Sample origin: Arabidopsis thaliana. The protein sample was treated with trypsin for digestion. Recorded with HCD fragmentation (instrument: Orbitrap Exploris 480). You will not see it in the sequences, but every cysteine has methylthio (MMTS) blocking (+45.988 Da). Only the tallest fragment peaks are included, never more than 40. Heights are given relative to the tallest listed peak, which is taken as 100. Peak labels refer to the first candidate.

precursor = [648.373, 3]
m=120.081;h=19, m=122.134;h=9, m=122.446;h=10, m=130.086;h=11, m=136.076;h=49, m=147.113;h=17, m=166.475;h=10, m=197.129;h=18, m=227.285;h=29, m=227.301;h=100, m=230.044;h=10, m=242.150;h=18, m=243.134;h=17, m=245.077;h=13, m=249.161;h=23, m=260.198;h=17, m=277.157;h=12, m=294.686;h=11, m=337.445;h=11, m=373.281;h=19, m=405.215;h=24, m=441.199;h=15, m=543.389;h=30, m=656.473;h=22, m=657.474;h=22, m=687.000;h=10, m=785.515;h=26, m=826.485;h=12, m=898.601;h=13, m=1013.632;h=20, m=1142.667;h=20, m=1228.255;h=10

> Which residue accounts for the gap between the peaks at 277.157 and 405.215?
That is a gap of 128.058, so it matches glutamine (Q) (residue mass 128.059).

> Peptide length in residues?
It contains 17 residues.

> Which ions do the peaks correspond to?
y1+ (147.113); y2+ (260.198); y3+ (373.281); y5+ (543.389); y6+ (656.473); y7+ (785.515); y8+ (898.601); y9+ (1013.632); y10+ (1142.667); b2+ (277.157); b3+ (405.215); y1-NH3+ (130.086); a2+ (249.161); int. PV (197.129); int. QL (242.150); int. LE (243.134); int. ED (245.077); int. PVED (441.199); immonium Y (136.076)

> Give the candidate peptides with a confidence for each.
LYQLSPVEDLELGLLLK
Reliability: 99%
Other possibilities: -

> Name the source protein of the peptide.
Methylesterase 2 (MES2, O80476), residues 163 to 179; it is shared, with other genes numbering 6.

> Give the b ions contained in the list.
b2 and b3.

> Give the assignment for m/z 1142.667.
The peak at m/z 1142.667 belongs to y10+, i.e. the last 10 residues (EDLELGLLLK), charge 1+.